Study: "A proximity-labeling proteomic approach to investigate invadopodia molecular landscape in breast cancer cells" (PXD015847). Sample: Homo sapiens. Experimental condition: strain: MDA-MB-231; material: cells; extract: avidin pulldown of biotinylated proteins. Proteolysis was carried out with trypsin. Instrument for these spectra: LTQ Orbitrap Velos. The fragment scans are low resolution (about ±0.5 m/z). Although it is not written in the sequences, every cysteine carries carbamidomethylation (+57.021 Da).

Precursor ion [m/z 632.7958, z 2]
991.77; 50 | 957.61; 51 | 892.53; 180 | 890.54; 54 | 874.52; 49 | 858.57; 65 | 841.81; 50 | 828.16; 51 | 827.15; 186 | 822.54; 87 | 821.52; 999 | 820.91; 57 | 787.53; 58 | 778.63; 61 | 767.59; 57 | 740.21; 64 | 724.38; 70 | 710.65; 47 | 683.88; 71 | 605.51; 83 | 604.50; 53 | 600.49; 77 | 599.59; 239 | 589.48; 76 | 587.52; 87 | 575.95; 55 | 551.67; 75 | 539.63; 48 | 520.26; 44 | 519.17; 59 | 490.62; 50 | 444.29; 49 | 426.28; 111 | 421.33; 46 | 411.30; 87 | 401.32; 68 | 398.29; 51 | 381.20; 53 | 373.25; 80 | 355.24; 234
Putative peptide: EGWAPAS(fo)YIDK
Estimated confidence: high, 85%
Formula: C58H81N13O19; Precursor mass error: -0.1 ppm; Protein match: SH3 and PX domain-containing protein 2A (SH3PXD2A, Q5TCZ1); Location: 494-504; Neutral mass: 1263.577 Da
Matched peaks: b3-H2O = 355.24; b3 = 373.25; y7++ = 411.30; b4-H2O = 426.28; b4 = 444.29; y6 = 724.38; y7 = 821.52; y7 isotope = 822.54; y8-H2O = 874.52; b8 = 890.54; y8 = 892.53